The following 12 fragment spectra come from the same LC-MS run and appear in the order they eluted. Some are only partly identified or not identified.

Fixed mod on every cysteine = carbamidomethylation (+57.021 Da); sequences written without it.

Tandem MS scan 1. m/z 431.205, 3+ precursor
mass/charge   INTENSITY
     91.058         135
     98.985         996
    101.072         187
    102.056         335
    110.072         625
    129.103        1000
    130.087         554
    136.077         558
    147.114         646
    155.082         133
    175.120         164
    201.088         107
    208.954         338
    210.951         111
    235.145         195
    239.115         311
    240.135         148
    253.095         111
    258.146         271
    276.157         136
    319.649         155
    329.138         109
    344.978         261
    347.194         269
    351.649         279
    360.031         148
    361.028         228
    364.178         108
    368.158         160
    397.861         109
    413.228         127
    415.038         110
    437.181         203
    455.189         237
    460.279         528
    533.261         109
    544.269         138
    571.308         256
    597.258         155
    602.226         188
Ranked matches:
1. THESM[Oxidation]TQLAEK at M+1 0.99
Peak annotations: 147.11 [y1]; 276.16 [y2]; 347.19 [y3]; 460.28 [y4]; 239.12 [b2]; 368.16 [b3]; 455.19 [b4]; 602.23 [b5]; 129.10 [y1-H2O]; 130.09 [y1-NH3]; 258.15 [y2-H2O]; 571.31 [y5-NH3]; 437.18 [b4-H2O]; 201.09 [int. AE]; 101.07 [Imm-Q]; 102.06 [Imm-E]; 110.07 [Imm-H]

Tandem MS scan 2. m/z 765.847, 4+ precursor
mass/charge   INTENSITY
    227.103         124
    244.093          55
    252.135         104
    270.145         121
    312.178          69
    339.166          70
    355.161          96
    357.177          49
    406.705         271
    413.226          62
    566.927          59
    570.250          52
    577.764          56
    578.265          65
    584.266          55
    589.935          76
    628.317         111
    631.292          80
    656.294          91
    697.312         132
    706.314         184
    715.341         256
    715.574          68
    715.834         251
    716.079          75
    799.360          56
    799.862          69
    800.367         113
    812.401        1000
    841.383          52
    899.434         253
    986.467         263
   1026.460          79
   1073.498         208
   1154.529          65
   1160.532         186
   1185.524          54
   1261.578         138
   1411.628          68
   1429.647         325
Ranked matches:
1. MAPEQSQNRAN[Deamidated]GASSTPATSSSSPSSQTHR 0.70
2. MAPEQSQN[Deamidated]RANGASSTPATSSSSPSSQTHR 0.15
3. none of these 0.15
Peak annotations (best match): 312.18 [y2]; 413.23 [y3]; 628.32 [y5]; 715.34 [y6]; 812.40 [y7]; 406.71 [y7^2+]; 899.43 [y8]; 986.47 [y9]; 1073.50 [y10]; 1160.53 [y11]; 1261.58 [y12]; 631.29 [y12^2+]; 800.37 [y16-H2O^2+]; 227.10 [int. PE]; 244.09 [int. AN[Deamidated]G]; 252.14 [int. TPA-H2O]; 270.15 [int. TPA]; 355.16 [int. PEQ]; 357.18 [int. STPA]; 570.25 [int. PEQSQ]

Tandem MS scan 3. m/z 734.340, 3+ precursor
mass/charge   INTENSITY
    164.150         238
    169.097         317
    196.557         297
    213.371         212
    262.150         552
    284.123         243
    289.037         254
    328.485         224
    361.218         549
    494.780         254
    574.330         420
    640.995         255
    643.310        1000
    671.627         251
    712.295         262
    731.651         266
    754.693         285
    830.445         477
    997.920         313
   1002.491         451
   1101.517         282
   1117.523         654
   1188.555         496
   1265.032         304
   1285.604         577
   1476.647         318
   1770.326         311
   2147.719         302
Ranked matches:
1. TNETGAAAAEPAN[Deamidated]GDQQNVVSR 0.90
Peak annotations: 262.15 [y2]; 361.22 [y3]; 574.33 [y5]; 830.45 [y7]; 1002.49 [y9]; 1117.52 [y10]; 1188.56 [y11]; 1285.60 [y12]; 643.31 [y12^2+]; 169.10 [int. PA]; 284.12 [int. PAN[Deamidated]]

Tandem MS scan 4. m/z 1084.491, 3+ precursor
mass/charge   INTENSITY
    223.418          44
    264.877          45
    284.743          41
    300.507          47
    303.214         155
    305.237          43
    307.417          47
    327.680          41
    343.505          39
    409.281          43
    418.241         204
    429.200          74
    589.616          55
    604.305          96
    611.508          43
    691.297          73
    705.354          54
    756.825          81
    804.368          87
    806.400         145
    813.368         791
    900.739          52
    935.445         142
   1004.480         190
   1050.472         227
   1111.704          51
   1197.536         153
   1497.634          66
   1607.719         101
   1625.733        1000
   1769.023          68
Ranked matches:
1. SYLHQFYEECTASIWERDEDFQIQR at M+1 0.60
2. none of these 0.40
Peak annotations: 806.40 [y6]; 935.45 [y7]; 1050.47 [y8]; 1197.54 [b9]; 1625.73 [prec^2+]

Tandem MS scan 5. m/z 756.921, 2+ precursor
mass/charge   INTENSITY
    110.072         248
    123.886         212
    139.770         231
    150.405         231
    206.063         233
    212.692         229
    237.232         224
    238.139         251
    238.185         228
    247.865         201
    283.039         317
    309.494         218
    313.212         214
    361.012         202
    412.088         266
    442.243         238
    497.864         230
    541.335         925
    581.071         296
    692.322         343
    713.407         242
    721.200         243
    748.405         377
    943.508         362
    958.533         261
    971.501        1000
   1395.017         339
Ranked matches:
1. RVNPNVYQPPSLK at M+1 0.45
2. none of these 0.55
Peak annotations: 541.34 [y5]; 971.50 [b8]; 943.51 [a8]

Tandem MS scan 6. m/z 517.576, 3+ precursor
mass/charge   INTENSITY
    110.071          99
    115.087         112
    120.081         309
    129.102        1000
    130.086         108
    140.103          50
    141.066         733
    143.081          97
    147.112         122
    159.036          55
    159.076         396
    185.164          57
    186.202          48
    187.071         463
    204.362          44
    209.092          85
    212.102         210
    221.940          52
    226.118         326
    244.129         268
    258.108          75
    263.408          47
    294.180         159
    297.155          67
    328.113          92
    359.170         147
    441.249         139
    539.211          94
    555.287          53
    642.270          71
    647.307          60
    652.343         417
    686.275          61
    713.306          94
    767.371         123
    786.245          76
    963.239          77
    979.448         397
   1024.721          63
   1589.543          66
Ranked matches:
1. ADAADKPDDPNFFK 0.99
Peak annotations: 147.11 [y1]; 294.18 [y2]; 441.25 [y3]; 555.29 [y4]; 652.34 [y5]; 767.37 [y6]; 979.45 [y8]; 647.31 [y11^2+]; 187.07 [b2]; 258.11 [b3]; 129.10 [y1-H2O]; 130.09 [y1-NH3]; 159.08 [a2]; 115.09 [int. AA-CO]; 143.08 [int. AA]; 212.10 [int. PN]; 244.13 [int. DK]; 328.11 [int. PDD]; 359.17 [int. PNF]; 539.21 [int. PDDPN]; 686.28 [int. PDDPNF]; 120.08 [Imm-F]

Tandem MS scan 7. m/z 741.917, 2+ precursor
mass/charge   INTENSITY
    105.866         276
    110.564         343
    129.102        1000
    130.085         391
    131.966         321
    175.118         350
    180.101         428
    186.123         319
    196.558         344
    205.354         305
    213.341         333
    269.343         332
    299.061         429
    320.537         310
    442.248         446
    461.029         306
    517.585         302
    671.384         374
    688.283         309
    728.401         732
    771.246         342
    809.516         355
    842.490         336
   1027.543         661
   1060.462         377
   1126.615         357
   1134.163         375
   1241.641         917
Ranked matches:
1. KIDVGEIGPQALSR 0.90
Peak annotations: 175.12 [y1]; 671.38 [y6]; 728.40 [y7]; 1027.54 [y10]; 1126.62 [y11]; 1241.64 [y12]

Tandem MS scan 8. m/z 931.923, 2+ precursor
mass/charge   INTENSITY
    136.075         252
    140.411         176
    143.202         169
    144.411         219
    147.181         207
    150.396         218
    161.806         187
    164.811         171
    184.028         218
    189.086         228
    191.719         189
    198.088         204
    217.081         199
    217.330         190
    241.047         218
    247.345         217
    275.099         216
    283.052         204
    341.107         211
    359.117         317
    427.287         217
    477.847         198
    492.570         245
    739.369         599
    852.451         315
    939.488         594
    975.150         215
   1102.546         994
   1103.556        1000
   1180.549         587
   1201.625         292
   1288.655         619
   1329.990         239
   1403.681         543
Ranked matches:
1. DDQTDSADCQPLISGLK 0.85
2. none of these 0.15
Peak annotations: 1201.63 [y11]; 1288.66 [y12]; 1403.68 [y13]; 359.12 [b3]; 341.11 [b3-H2O]

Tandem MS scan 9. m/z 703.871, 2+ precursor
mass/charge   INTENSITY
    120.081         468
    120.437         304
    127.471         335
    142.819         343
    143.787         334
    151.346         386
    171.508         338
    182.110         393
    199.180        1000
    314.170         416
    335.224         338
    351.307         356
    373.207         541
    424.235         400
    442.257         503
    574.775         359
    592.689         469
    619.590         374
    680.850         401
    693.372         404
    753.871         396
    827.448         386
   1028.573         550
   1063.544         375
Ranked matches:
1. KNTCPLLLVADY 0.40
2. none of these 0.60
Peak annotations: 693.37 [y6]; 1063.54 [y9]; 827.45 [b7]

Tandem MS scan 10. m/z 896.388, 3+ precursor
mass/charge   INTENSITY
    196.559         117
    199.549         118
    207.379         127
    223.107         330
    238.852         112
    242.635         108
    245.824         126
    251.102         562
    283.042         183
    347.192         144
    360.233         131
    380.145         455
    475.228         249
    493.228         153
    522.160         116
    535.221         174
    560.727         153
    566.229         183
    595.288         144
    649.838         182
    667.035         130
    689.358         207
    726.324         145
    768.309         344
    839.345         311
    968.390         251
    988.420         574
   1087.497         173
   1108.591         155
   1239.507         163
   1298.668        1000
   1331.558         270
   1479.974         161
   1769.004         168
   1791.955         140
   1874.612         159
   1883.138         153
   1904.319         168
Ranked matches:
1. HQN[Deamidated]GGAMAAETSTVEDVFDDTYAEK 0.85
2. none of these 0.15
Peak annotations: 347.19 [y3]; 726.32 [y6]; 988.42 [y8]; 1087.50 [y9]; 1331.56 [y11]; 566.23 [b6]; 768.31 [b8]; 839.35 [b9]; 968.39 [b10]; 535.22 [b11^2+]; 493.23 [y4-NH3]; 1239.51 [b13-H2O]; 380.15 [int. DTY]

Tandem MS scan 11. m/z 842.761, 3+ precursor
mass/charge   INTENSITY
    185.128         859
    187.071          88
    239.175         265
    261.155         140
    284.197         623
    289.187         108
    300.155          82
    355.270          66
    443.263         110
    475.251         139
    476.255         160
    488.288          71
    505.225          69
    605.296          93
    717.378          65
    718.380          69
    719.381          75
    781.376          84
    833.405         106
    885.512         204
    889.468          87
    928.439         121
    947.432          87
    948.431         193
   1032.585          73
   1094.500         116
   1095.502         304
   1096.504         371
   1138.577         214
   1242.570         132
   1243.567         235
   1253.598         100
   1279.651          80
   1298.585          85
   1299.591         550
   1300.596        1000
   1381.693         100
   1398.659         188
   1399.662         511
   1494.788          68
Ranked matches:
1. LGEEGFNPSVIKDPLFYLEDNK at M+2 0.90
Peak annotations: 261.16 [y2]; 505.23 [y4]; 781.38 [y6]; 928.44 [y7]; 1138.58 [y9]; 1253.60 [y10]; 1381.69 [y11]; 1494.79 [y12]; 889.47 [y15^2+]; 300.16 [b3]

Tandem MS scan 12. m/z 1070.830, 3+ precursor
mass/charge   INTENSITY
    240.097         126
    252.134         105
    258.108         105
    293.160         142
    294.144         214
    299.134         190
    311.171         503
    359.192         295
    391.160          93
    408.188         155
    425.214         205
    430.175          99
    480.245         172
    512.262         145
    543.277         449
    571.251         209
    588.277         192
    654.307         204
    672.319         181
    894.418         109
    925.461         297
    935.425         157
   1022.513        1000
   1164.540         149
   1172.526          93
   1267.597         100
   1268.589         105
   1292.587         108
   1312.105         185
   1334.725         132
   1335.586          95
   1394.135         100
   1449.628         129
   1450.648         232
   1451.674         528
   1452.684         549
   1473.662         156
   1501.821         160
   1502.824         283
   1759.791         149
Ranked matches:
1. NPVNYFAEVEQLAFDPSNMPPGVEPSPDK with a sodium ion in place of a proton (+21.982 Da); the site is not settled 0.40
2. none of these 0.60
Peak annotations: 359.19 [y3]; 543.28 [y5]; 672.32 [y6]; 925.46 [y9]; 1022.51 [y10]; 1267.60 [y12]; 1451.67 [y14]; 1312.11 [y24^2+]; 1450.65 [y26^2+]; 311.17 [b3]; 425.21 [b4]; 588.28 [b5]; 935.43 [b8]; 1759.79 [b15]; 654.31 [y6-H2O]; 293.16 [b3-H2O]; 294.14 [b3-NH3]; 408.19 [b4-NH3]; 571.25 [b5-NH3]; 252.13 [int. PPG]; 299.13 [int. PSN]; 430.18 [int. PSNM]; 480.25 [int. PPGVE]; 1452.68 [y14 M+1]

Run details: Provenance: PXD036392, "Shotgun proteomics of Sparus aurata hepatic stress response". Source species: Sparus aurata. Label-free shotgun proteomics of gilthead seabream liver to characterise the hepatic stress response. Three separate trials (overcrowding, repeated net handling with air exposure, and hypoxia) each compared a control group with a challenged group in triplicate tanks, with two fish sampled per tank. Sample details: material: liver; trial: overcrowding; time: 54 days. The proteins were cleaved with trypsin. The experiment used Q Exactive as its mass spectrometer.